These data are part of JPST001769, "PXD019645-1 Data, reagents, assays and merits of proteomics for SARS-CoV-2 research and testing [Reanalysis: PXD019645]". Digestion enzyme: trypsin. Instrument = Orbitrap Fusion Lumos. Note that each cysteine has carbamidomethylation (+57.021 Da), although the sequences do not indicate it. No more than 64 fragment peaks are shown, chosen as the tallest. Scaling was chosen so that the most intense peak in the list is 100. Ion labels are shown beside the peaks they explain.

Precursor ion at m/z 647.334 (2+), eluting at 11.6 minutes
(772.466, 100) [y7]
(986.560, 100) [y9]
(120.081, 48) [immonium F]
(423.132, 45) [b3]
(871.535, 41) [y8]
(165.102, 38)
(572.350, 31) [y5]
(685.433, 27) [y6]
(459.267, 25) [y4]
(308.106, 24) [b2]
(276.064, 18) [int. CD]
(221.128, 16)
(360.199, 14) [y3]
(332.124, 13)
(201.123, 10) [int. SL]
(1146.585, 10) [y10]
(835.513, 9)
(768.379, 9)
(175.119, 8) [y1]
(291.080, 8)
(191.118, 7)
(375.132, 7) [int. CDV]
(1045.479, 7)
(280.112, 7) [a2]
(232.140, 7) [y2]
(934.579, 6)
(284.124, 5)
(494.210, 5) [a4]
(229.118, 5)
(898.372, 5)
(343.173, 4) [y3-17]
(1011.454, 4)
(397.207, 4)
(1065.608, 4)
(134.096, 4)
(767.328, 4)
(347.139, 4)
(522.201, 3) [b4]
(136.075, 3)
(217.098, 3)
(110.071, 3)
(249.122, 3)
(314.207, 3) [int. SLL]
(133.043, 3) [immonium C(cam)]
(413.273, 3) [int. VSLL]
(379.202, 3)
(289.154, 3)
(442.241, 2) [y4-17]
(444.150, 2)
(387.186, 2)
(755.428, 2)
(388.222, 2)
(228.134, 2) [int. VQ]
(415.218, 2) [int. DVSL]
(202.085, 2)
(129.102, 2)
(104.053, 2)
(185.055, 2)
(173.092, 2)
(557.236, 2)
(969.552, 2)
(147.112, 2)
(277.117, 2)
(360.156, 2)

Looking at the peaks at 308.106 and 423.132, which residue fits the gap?
A residue mass of 115.027, that of aspartate (D), matches the observed gap of 115.026.

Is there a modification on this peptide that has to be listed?
No modification to report.

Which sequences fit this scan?
FCDVSLLVQGR, 99%

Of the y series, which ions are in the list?
y1, y2, y3, y4, y5, y6, y7, y8, y9 and y10.

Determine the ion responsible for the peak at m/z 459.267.
The signal at m/z 459.267 is annotated y4: the last 4 residues (VQGR), charge 1+.

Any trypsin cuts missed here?
Count: 0.